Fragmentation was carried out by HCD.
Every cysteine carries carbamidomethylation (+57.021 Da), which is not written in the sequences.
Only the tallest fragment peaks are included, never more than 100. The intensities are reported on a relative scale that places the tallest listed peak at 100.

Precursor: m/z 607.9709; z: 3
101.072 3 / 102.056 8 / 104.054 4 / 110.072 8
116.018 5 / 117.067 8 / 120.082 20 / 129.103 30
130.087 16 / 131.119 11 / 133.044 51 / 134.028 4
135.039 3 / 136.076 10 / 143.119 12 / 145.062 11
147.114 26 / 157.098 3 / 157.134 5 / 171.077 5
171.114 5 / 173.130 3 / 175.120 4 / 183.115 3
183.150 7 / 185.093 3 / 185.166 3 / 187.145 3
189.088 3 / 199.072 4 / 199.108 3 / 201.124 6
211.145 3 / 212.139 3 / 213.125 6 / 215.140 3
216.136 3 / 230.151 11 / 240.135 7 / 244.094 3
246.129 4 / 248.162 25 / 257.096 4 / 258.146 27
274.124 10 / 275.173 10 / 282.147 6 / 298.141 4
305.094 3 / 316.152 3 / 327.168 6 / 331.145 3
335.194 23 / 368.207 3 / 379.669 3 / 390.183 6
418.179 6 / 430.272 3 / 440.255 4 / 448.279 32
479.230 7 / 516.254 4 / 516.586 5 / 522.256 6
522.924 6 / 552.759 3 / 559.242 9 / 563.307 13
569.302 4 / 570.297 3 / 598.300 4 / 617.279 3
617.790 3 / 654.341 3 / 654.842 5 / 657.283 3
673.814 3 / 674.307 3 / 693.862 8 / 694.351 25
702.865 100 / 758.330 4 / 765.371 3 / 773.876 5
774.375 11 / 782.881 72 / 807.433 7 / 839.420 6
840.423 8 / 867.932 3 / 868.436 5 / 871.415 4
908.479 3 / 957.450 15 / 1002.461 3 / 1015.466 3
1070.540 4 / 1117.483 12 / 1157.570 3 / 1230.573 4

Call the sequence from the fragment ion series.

Precursor at m/z 607.9709 and 3+, hence neutral mass 1820.891 Da.

y series, C-terminal residue first, counted from water plus a proton (19.018):
y1 147.114: +128.096 = K
y2 248.162: +101.048 = T
y3 335.194: +87.032 = S
y4 448.279: +113.085 = L/I
y5 563.307: +115.028 = D
y6 694.351: +131.044 = M
y7 807.433: +113.082 = L/I
y8 908.479: +101.046 = T
MH+ minus the last y ion: 913.42 = an open gap

b ladder from the N-terminus, baseline proton = 1.007:
b2 145.062: +144.055 = tentatively G + S, order unknown
b3 258.146: +113.084 = L/I
b4 418.179: +160.033 = C(+57.02)
b ion 1015.466: +597.287 = an open gap

Given the precursor mass, the b ion at 418.179 and the y ion at 908.479 break bonds that are 496.25 apart: an open gap

Reading, N- to C-terminus: <144.055>LC<496.25>TLMDLSTK (unresolved stretches are given as masses). Read L as L or I.

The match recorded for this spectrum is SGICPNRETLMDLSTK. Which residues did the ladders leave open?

The gap of 144.055 is SG, calculated 144.053.
The gap of 496.25 is PNRE, calculated 496.239.
Its calculated mass is 1820.876 Da, and the precursor gives 1820.891.

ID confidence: 99%
Fragment ions: 102.056 Imm-E, 104.054 Imm-M, 117.067 a2, 129.103 y1-H2O, 130.087 y1-NH3, 133.044 Imm-C(cam), 143.119 internal GI-CO, 145.062 b2, 147.114 y1, 171.077 internal ST-H2O, 171.114 internal GI, 173.130 internal LS-CO, 183.115 internal LS-H2O, 187.145 internal TL-CO, 189.088 internal ST, 201.124 internal LS, 215.140 internal TL, 230.151 a3, 240.135 b3-H2O, 246.129 internal IC-CO, 248.162 y2, 258.146 b3, 274.124 internal IC, 298.141 internal DLS-H2O, 316.152 internal DLS, 331.145 internal GIC, 335.194 y3, 368.207 internal PNR, 390.183 a4, 418.179 b4, 430.272 y4-H2O, 448.279 y4, 522.256 y13^3, 563.307 y5, 598.300 internal PNRET, 654.341 y11^2, 654.842 y11^2 iso1, 693.862 y12-H2O^2, 694.351 y6, 702.865 y12^2, 773.876 y13-H2O^2, 774.375 y13-NH3^2, 782.881 y13^2, 807.433 y7, 839.420 y14^2, 867.932 y15^2, 868.436 y15^2 iso1, 908.479 y8, 1015.466 b9